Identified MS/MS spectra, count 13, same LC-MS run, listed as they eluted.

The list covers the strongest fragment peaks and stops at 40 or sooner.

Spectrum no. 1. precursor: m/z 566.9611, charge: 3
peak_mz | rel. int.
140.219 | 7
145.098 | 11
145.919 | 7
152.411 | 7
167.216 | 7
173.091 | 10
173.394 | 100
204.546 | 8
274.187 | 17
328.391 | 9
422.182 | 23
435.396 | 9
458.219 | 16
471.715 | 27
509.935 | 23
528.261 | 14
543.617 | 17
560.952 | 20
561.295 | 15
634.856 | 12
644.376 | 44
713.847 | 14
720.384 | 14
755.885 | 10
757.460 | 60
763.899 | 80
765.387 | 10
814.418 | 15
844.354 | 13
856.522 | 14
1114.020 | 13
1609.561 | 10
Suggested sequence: ATSGDHHHVIGLAEVR, 90%
Chemical formula: C72H115N25O23
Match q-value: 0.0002
Marked peaks: {"y2": 274.187, "y6": 644.376, "y7": 757.460, "y8": 856.522, "y13(2+)": 720.384, "y14(2+)": 763.899, "y15(2+)": 814.418, "b2": 173.091, "b8(2+)": 422.182, "b9(2+)": 471.715, "b10(2+)": 528.261, "a2": 145.098, "parent-H2O(3+)": 560.952, "parent-NH3(3+)": 561.295}

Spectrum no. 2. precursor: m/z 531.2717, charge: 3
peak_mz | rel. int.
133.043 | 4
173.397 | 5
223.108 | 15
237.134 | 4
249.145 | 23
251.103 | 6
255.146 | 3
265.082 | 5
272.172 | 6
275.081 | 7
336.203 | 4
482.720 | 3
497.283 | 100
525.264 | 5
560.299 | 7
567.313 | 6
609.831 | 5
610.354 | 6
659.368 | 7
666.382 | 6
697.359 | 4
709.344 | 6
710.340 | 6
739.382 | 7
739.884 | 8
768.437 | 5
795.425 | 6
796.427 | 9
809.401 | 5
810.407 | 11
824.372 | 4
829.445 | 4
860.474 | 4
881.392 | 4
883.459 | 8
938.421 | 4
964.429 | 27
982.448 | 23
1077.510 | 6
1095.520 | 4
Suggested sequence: GGC(+57.02)VVHVDGTIPQPR, 99%
Chemical formula: C67H110N22O21S
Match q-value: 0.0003
Marked peaks: {"y2": 272.172, "y4": 497.283, "y4(2+)": 249.145, "y7": 768.437, "y8": 883.459, "y10(2+)": 560.299, "y11(2+)": 609.831, "y12(2+)": 659.368, "y13(2+)": 739.382, "b3": 275.081, "b7": 709.344, "b8": 824.372, "b9": 881.392, "b10": 982.448, "b11": 1095.520, "y2-NH3": 255.146, "b10-H2O": 964.429, "b10-H2O(2+)": 482.720, "b11-H2O": 1077.510, "parent-H2O(3+)": 525.264, "int VH": 237.134, "int VVH": 336.203, "Imm-C(cam)": 133.043, "y13(2+)+i": 739.884}

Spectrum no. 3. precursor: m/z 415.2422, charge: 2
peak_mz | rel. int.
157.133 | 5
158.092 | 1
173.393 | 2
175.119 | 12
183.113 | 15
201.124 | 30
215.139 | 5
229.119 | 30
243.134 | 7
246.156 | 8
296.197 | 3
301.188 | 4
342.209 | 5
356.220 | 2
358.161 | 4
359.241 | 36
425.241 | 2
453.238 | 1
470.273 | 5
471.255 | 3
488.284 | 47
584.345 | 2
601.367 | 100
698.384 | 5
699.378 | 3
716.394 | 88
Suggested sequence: LDLELAR, 99%
Chemical formula: C36H64N10O12
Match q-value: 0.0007
Marked peaks: {"y1": 175.119, "y2": 246.156, "y3": 359.241, "y4": 488.284, "y5": 601.367, "y5(2+)": 301.188, "y6": 716.394, "b2": 229.119, "y1-NH3": 158.092, "y4-H2O": 470.273, "y4-NH3": 471.255, "y5-NH3": 584.345, "y6-H2O": 698.384, "b4-H2O": 453.238, "a2": 201.124, "int LE-CO": 215.139, "int LE": 243.134, "int LEL": 356.220, "int DLE": 358.161}

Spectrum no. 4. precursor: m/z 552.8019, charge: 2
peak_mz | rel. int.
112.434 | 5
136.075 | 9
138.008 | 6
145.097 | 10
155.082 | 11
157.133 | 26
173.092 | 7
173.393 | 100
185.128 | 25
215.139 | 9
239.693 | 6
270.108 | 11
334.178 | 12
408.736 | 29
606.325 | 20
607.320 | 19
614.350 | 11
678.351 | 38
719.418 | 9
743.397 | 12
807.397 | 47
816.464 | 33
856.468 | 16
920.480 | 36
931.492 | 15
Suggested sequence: ALLEAAM(+15.99)ELK, 90%
Chemical formula: C48H85N11O16S
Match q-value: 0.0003
Marked peaks: {"y5": 607.320, "y6": 678.351, "y7": 807.397, "y8": 920.480, "b2": 185.128, "y6-CH4SO": 614.350, "y7-CH4SO": 743.397, "a2": 157.133}

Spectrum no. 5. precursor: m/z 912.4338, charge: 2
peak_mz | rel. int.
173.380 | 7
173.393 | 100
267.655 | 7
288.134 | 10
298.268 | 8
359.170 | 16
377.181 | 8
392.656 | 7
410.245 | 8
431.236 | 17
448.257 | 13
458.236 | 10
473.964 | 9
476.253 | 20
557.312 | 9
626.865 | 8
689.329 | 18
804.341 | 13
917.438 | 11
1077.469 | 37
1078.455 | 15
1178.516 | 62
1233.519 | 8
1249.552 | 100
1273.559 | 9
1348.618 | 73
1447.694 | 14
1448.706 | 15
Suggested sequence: FGTAVVATC(+57.02)IDEEGQAR, 99%
Chemical formula: C76H122N22O28S
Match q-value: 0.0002
Marked peaks: {"y4": 431.236, "y6": 689.329, "y7": 804.341, "y8": 917.438, "y9": 1077.469, "y10": 1178.516, "y11": 1249.552, "y12": 1348.618, "y13": 1447.694, "b4": 377.181, "b5": 476.253, "b3-H2O": 288.134, "b4-H2O": 359.170, "b5-H2O": 458.236, "b6-H2O": 557.312, "a5": 448.257, "y13+i": 1448.706}

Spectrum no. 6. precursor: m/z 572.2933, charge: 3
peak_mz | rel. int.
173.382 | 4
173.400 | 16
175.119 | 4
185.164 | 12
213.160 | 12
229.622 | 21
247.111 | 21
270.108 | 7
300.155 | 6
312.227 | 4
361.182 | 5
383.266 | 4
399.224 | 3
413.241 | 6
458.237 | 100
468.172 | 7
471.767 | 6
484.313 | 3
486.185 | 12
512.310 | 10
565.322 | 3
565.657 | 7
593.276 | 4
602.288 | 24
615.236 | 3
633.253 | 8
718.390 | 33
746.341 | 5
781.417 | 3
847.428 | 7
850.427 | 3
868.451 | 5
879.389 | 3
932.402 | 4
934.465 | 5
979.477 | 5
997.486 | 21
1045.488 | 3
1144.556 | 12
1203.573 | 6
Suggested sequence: VLVAEPGDSEFLPGER, 99%
Chemical formula: C76H119N19O26
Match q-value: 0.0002
Marked peaks: {"y1": 175.119, "y3": 361.182, "y4": 458.237, "y4(2+)": 229.622, "y6": 718.390, "y7": 847.428, "y8": 934.465, "y11": 1203.573, "y11(2+)": 602.288, "b2": 213.160, "b3": 312.227, "b4": 383.266, "b5": 512.310, "b8": 781.417, "b9": 868.451, "b10": 997.486, "b11": 1144.556, "y11-H2O(2+)": 593.276, "b9-H2O": 850.427, "b10-H2O": 979.477, "a2": 185.164, "a5": 484.313, "int PGD": 270.108, "int VAE": 300.155, "int LVAE": 413.241, "int PGDSE": 486.185, "int PGDSEF": 633.253}

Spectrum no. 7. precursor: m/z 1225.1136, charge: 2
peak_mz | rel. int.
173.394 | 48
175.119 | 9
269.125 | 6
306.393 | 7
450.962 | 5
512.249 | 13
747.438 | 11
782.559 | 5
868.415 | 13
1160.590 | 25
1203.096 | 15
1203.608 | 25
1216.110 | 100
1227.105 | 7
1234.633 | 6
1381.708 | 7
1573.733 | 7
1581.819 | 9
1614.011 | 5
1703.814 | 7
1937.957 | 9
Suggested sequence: ERPEQVESIFAGTEETTTGVIR, 90%
Chemical formula: C104H169N29O39
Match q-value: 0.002
Marked peaks: {"y1": 175.119, "y7": 747.438, "y12": 1234.633, "y13": 1381.708, "y15": 1581.819, "y18": 1937.957, "y21(2+)": 1160.590, "b4": 512.249, "b7": 868.415, "b14": 1573.733, "b2-NH3": 269.125, "parent-H2O(2+)": 1216.110}

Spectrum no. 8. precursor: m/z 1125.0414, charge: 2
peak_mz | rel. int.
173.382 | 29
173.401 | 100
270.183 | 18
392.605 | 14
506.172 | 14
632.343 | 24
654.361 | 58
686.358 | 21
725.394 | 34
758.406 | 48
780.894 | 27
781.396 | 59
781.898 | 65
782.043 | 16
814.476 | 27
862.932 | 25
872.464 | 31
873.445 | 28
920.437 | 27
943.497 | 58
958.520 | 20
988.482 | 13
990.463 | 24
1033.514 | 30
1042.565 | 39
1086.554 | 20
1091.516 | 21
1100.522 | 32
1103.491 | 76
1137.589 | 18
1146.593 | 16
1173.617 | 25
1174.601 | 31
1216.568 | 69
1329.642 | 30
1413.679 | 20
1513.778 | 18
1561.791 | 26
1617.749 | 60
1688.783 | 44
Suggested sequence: GLVYQAC(+57.02)QLIDDDPDGQLTK, 90%
Chemical formula: C96H153N25O35S
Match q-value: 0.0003
Marked peaks: {"y7": 758.406, "y8": 873.445, "y10": 1103.491, "y11": 1216.568, "y12": 1329.642, "y14": 1617.749, "y15": 1688.783, "y17(2+)": 990.463, "b3": 270.183, "b6": 632.343, "b8": 920.437, "b9": 1033.514, "b10": 1146.593}

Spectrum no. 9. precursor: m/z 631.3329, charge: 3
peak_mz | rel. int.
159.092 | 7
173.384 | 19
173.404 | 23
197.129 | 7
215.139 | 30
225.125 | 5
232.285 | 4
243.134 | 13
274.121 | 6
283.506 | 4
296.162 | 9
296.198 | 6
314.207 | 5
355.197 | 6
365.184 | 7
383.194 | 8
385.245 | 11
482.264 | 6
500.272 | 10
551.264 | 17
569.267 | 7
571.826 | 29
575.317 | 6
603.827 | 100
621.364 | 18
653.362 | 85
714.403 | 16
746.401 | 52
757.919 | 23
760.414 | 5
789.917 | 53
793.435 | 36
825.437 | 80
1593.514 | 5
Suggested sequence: ELASWVGSVFRPIQM(+15.99)R, 90%
Chemical formula: C85H134N24O23S
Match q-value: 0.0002
Marked peaks: {"y7(2+)": 482.264, "y9(2+)": 575.317, "y10(2+)": 603.827, "y11(2+)": 653.362, "y12(2+)": 746.401, "y13(2+)": 789.917, "y14(2+)": 825.437, "b2": 243.134, "y10-CH4SO(2+)": 571.826, "y11-CH4SO(2+)": 621.364, "y12-CH4SO(2+)": 714.403, "y13-CH4SO(2+)": 757.919, "y14-CH4SO(2+)": 793.435, "b2-H2O": 225.125, "b3-H2O": 296.162, "b4-H2O": 383.194, "a2": 215.139, "int SW": 274.121, "Imm-W": 159.092}

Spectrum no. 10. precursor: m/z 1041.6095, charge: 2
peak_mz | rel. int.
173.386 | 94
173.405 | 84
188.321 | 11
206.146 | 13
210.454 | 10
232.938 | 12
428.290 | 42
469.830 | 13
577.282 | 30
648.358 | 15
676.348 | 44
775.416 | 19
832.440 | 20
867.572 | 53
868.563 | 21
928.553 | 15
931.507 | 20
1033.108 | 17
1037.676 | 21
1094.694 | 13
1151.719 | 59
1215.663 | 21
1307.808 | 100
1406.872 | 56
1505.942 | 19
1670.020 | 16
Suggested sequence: GGIWYVVGVNGLPITKPLAK, 90%
Chemical formula: C100H160N24O24
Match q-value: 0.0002
Marked peaks: {"y4": 428.290, "y8": 867.572, "y10": 1037.676, "y11": 1151.719, "y13": 1307.808, "y14": 1406.872, "y15": 1505.942, "b5": 577.282, "b6": 676.348, "b7": 775.416, "b8": 832.440, "b9": 931.507, "b12": 1215.663, "a6": 648.358, "parent-NH3(2+)": 1033.108}

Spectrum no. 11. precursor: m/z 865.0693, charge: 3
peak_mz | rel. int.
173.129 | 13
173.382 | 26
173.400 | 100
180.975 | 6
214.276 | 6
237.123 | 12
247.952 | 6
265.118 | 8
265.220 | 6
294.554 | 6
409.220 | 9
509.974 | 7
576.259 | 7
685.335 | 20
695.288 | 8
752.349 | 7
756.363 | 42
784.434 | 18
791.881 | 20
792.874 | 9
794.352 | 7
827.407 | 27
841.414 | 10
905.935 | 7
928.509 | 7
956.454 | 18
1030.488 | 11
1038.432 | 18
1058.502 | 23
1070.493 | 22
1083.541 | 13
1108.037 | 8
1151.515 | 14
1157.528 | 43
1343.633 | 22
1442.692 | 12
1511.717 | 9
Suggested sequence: TYDSEVVDEIVSVSNEAAFEYAR, 99%
Chemical formula: C113H169N27O43
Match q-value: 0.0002
Marked peaks: {"y3": 409.220, "y5": 685.335, "y6": 756.363, "y7": 827.407, "y8": 956.454, "y9": 1070.493, "y10": 1157.528, "y12": 1343.633, "y13": 1442.692, "b2": 265.118, "b6": 695.288, "b7": 794.352, "b9": 1038.432, "b10": 1151.515, "a2": 237.123}

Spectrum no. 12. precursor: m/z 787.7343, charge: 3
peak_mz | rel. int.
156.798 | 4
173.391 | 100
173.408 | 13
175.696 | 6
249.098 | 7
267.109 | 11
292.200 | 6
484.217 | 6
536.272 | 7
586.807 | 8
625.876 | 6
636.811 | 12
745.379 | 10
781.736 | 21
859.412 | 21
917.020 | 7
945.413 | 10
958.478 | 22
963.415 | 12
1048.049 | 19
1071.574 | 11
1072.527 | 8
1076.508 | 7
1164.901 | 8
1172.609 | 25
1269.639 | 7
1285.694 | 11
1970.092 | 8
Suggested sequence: EHFDYLASLLTLVNQFHDAK, 90%
Chemical formula: C109H161N27O32
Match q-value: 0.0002
Marked peaks: {"y7": 859.412, "y8": 958.478, "y10": 1172.609, "y10(2+)": 586.807, "y11": 1285.694, "y18(2+)": 1048.049, "b2": 267.109, "b8": 963.415, "b9": 1076.508, "b18(2+)": 1072.527, "b2-H2O": 249.098, "b8-H2O": 945.413, "parent-H2O(3+)": 781.736}

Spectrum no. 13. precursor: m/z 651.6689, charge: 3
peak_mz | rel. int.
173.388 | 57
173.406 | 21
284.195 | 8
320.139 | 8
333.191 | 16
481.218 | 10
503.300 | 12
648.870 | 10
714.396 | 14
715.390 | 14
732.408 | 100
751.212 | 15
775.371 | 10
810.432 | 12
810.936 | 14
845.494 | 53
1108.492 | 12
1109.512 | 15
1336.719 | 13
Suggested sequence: GEFPWASSFVLGTAGLWK, 90%
Chemical formula: C95H133N21O24
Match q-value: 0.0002
Marked peaks: {"y2": 333.191, "y4": 503.300, "y7": 732.408, "y8": 845.494, "y13": 1336.719, "y15(2+)": 810.432, "b10": 1108.492, "y7-H2O": 714.396, "y7-NH3": 715.390, "y15(2+)+i": 810.936}

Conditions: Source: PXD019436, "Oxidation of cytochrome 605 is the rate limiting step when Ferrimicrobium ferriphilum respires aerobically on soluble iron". The sample is from Ferrimicrobium acidiphilum DSM 19497. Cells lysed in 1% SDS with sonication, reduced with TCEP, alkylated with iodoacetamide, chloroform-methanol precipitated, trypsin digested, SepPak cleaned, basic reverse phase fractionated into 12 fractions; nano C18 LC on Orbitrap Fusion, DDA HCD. Protease used: trypsin. Fragmentation: HCD; instrument: Orbitrap Fusion.